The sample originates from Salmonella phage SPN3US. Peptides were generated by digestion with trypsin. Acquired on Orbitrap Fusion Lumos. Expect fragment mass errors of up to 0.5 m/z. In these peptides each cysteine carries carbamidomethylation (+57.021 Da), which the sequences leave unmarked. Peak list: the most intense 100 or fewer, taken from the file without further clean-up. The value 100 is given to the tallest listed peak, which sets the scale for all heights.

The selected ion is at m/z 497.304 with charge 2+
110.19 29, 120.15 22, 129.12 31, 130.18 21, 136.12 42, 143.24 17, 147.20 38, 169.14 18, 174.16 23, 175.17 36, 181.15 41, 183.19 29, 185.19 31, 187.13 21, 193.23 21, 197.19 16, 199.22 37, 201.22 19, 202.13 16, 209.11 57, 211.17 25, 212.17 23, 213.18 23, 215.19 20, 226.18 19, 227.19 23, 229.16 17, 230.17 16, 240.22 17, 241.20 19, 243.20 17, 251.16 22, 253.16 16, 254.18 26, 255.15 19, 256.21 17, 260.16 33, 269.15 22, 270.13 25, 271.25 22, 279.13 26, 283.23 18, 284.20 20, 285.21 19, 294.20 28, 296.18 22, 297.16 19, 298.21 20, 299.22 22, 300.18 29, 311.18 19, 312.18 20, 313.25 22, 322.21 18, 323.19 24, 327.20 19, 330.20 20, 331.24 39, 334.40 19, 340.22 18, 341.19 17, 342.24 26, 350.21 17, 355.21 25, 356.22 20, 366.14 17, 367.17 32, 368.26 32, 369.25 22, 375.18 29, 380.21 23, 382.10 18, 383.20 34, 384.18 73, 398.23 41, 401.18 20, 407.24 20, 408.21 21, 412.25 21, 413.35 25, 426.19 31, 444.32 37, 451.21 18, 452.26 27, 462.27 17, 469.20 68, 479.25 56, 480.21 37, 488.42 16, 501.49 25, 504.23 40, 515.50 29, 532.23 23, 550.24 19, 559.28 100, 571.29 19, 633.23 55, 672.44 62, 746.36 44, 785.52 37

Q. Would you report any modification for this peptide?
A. The answer is yes: cyclisation to pyroglutamate on the N-terminus.

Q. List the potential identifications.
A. [Gln->pyro-Glu]-QPLLDIALK
Estimated probability: 99%
Also possible: none in contention

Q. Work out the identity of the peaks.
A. 129.12 y1-H2O; 147.20 y1; 181.15 a2; 209.11 b2; 243.20 y2-NH3; 260.16 y2; 294.20 a3; 313.25 y3-H2O; 322.21 b3; 331.24 y3; 444.32 y4; 488.42 prec-H2O(2+); 550.24 b5; 559.28 y5; 672.44 y6; 785.52 y7

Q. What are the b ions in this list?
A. b2, b3 and b5.

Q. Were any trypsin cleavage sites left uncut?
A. Zero missed sites.